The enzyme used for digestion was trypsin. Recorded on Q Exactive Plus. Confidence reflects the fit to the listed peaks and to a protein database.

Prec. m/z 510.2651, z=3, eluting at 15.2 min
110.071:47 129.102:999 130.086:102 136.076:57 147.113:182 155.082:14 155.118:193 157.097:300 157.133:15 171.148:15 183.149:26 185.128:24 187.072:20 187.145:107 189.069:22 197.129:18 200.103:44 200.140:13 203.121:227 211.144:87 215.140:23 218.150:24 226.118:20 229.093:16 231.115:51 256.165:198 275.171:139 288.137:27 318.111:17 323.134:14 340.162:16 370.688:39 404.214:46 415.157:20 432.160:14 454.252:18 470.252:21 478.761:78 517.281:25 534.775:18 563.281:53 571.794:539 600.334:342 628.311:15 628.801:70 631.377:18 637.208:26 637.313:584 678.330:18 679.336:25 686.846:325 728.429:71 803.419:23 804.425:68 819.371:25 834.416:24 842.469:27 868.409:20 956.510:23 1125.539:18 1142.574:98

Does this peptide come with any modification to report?
Modifications to report: none.

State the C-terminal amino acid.
K, that is, lysine.

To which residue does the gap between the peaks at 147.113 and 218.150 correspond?
The interval measures 71.037 and matches alanine (A), residue mass 71.037.

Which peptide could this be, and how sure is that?
GVVMGENNKPVEGAK - near certain, 99%

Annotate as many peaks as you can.
129.10 → a2
637.31 → y12 2+
571.79 → y11 2+
600.33 → y6
686.85 → y13 2+
157.10 → b2
203.12 → internal VM-CO
256.17 → b3
147.11 → y1
275.17 → y3
130.09 → y1-NH3
1142.57 → y11
478.76 → y9 2+
728.43 → y7
628.80 → y12-NH3 2+
231.12 → internal VM
404.21 → y4
842.47 → y8
288.14 → internal VMG
218.15 → y2
956.51 → y9
189.07 → internal MG
470.25 → y9-NH3 2+
187.07 → internal GE
415.16 → internal GENN
678.33 → y13-NH3 2+
197.13 → internal PV
318.11 → internal MGE
229.09 → internal NN
628.31 → y12-H2O 2+
200.14 → y2-H2O

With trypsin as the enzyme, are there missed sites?
Zero.

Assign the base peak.
m/z 129.102 represents a2, namely the first 2 residues (GV), charge 1+, minus CO.